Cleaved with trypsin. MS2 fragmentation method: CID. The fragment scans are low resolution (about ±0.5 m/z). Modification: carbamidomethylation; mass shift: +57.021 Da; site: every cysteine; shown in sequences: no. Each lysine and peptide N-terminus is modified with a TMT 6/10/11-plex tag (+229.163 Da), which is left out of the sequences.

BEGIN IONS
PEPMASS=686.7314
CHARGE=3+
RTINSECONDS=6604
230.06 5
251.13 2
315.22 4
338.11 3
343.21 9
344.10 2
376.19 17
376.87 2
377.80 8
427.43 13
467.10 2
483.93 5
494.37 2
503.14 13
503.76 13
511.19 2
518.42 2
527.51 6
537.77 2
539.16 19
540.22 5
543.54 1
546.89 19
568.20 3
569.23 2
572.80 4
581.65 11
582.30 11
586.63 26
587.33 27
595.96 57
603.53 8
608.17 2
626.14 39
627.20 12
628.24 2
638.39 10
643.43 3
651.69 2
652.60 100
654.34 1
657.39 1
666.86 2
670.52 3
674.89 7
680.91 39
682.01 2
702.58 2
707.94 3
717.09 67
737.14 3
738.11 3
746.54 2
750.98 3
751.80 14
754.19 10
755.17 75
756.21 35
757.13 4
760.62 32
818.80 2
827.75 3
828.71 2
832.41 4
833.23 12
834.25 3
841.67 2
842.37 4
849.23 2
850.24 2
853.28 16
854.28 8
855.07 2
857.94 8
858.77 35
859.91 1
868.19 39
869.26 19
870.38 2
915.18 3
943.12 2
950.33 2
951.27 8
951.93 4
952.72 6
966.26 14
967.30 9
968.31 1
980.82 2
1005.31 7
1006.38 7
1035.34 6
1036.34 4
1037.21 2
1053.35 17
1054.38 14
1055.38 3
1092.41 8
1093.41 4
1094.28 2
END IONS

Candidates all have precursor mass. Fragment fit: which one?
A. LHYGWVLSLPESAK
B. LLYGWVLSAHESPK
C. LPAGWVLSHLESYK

The answer is C.

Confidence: 99%
Peak annotations:
376.19: y1
539.16: y2
626.14: y3
755.17: y4
868.19: y5
1005.31: y6
503.14: y6++
1092.41: y7
546.89: y7++
858.77: y13++
568.20: b4
754.19: b5
853.28: b6
966.26: b7
1053.35: b8
595.96: b9++
717.09: b11++
760.62: b12++
608.17: y3-H2O
586.63: b9-H2O++
652.60: y9++ or b10++
833.23: b13-H2O++ or b13-NH3++
680.91: precursor-H2O+++
540.22: y2 isotope
627.20: y3 isotope
756.21: y4 isotope
854.28: b6 isotope
869.26: y5 isotope
967.30: b7 isotope
1054.38: b8 isotope
1093.41: y7 isotope